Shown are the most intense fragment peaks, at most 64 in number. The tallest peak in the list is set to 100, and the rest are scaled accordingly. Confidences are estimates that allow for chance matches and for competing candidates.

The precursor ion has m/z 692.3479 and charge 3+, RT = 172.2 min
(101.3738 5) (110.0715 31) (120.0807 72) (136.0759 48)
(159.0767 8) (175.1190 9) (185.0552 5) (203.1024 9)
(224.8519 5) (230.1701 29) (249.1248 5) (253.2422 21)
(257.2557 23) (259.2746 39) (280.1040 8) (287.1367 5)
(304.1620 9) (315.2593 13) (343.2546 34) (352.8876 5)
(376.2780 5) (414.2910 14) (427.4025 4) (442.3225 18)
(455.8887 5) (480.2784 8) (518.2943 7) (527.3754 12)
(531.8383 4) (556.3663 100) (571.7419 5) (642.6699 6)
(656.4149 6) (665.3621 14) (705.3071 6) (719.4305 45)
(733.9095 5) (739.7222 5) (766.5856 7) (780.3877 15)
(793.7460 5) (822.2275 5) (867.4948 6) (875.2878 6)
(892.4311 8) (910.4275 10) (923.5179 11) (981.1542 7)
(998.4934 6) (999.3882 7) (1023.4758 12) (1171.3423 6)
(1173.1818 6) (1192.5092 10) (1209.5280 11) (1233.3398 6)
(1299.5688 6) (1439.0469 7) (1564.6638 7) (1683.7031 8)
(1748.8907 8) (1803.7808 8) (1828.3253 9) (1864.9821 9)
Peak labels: b3 = 556.37 | imm F = 120.08 | imm Y = 136.08 | b4 = 719.43 | b1 = 343.25 | whole tag = 230.17 | b2 = 442.32 | y6 = 780.39 | y5 = 665.36 | a1 = 315.26 | y8 = 1023.48 | b6 = 923.52 | y10-NH3 = 1192.51 | y1 = 175.12 | y2 = 304.16 | y4 = 518.29 | y2-NH3 = 287.14 | internal-FT = 249.12
Candidates, best first:
1) [+229.1629]-LVNYFGENEDFTIER, probability 0.99
Mods: a TMT 6/10/11-plex tag on the N-terminus
Elemental formula: C91[13C]4H140N21[15N]O30
Calculated monoisotopic mass: 2074.0210 Da
Explained intensity: 53%
Backbone bonds with an ion: 11 of 14
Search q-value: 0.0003
Measured neutral mass: 2074.022 Da

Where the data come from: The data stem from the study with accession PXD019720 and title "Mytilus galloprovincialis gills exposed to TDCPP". The sample material stems from Mytilus galloprovincialis. Experimental condition: run type: fraction series; material: gills; mixed conditions: control, solvent control (acetone) and TDCPP 10 µg/L at 7 and 28 days; extract: high pH reversed-phase peptide fraction; fraction: fraction 6. Enzyme: trypsin. Mass spectrometer: LTQ Orbitrap Elite.